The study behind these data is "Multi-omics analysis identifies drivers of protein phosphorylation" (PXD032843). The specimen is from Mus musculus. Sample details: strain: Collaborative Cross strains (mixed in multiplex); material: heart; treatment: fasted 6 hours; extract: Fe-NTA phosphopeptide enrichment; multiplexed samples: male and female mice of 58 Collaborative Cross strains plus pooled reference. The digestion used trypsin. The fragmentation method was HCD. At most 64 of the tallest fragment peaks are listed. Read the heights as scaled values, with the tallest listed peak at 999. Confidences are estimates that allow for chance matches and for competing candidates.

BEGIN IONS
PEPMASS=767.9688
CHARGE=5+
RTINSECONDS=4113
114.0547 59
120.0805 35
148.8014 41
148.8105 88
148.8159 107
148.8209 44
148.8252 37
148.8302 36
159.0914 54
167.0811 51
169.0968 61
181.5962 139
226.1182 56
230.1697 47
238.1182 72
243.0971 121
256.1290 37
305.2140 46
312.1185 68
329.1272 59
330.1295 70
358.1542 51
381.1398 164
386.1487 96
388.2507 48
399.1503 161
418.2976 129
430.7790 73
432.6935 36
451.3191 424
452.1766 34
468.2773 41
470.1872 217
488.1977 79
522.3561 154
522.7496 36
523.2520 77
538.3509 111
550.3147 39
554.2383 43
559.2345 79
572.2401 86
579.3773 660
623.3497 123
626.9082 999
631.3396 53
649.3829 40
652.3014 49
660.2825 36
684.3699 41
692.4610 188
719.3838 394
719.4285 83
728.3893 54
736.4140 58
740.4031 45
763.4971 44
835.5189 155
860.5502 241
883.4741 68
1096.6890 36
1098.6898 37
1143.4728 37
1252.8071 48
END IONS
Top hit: [Acetyl]-AESSAATQSPSVSSSSSGAEPSALGGGGGSPGAC[Carbamidomethyl]PALGAK[TMTpro]
Certainty: very likely, 90%
Other contenders: -
Modified residues: acetylation on the N-terminus, carbamidomethylation on C34 and a TMTpro tag on K40
Chemical formula: C150[13C]7H256N44[15N]2O63S
Calculated mass: 3834.8139 Da
Precursor mass error: -1.6 ppm
Matched intensity: 46%
Cleavages seen: 13 of 39
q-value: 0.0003
Source protein: Reticulon-3 (Rtn3, Q9ES97)
Organism: Mus musculus
Neutral mass: 3834.808 Da
Residues the ladder does not order: S4-A5, Q8-S30, P31-C34
Peak assignments:
451.3191: y1
522.3561: y2
579.3773: y3
692.4610: y4
763.4971: y5
860.5502: y6
430.7790: y6++
623.3497: y10++
114.0547: b1
243.0971: b2
330.1295: b3
488.1977: b5
559.2345: b6
660.2825: b7
312.1185: b3-H2O
399.1503: b4-H2O
470.1872: b5-H2O
226.1182: int PGA
238.1182: int PSA-H2O
256.1290: int PSA
329.1272: int AC[Carbamidomethyl]P
386.1487: int PGAC[Carbamidomethyl]
554.2383: int PGAC[Carbamidomethyl]PA
305.2140: tag ion